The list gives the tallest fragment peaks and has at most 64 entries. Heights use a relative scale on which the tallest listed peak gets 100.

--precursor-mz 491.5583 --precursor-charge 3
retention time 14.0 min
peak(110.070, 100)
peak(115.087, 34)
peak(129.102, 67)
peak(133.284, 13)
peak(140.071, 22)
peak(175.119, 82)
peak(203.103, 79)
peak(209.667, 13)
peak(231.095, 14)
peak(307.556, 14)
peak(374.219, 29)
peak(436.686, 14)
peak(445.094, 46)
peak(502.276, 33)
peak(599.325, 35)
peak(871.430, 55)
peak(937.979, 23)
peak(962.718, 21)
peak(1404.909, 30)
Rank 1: TESM(ox)HGAGSPQAQR
Assignment confidence: probable
PTMs: oxidation on M4; Elemental formula: C57H93N21O23S; Theoretical neutral mass: 1471.6474 Da; Precursor mass error: +3.9 ppm; Share of listed intensity explained: 59%; Order not fixed by the main ion series: T1-E2, S3-H5, G6-S9, A12-Q13
Annotated peaks:
imm. H 110.070
y1 175.119
a2 203.103
b2 231.095
y3 374.219
y4 502.276
y5 599.325
y9 871.430

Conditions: The proteins had been digested by trypsin. Which instrument? Q Exactive.